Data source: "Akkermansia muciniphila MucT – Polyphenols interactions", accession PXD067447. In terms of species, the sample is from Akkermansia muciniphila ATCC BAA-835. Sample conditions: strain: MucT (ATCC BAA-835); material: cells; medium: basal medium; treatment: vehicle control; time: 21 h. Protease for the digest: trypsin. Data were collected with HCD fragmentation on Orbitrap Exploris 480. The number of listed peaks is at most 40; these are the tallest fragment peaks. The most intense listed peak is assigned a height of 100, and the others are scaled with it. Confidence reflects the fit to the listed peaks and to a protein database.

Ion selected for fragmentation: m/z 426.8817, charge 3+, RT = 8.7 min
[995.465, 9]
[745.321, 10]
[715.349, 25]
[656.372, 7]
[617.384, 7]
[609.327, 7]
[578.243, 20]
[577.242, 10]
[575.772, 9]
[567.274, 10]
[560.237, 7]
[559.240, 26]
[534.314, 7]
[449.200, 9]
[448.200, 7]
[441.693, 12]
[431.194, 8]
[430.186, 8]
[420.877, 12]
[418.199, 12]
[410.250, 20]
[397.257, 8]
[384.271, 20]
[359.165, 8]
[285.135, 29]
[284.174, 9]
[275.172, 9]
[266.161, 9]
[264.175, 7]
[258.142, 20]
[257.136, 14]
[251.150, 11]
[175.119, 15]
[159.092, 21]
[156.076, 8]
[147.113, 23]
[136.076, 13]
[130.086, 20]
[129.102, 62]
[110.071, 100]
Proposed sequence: C(pam)RNNWHIHK
Certainty: favoured
Fragment ions: [(110.07, "imm(H)"), (129.10, "y1-H2O"), (130.09, "y1-NH3"), (147.11, "y1"), (159.09, "imm(W)"), (266.16, "y2-H2O"), (284.17, "y2"), (397.26, "y3"), (420.88, "precursor-H2O^3"), (441.69, "b6^2"), (534.31, "y4"), (559.24, "b4"), (745.32, "b5"), (995.47, "b7")]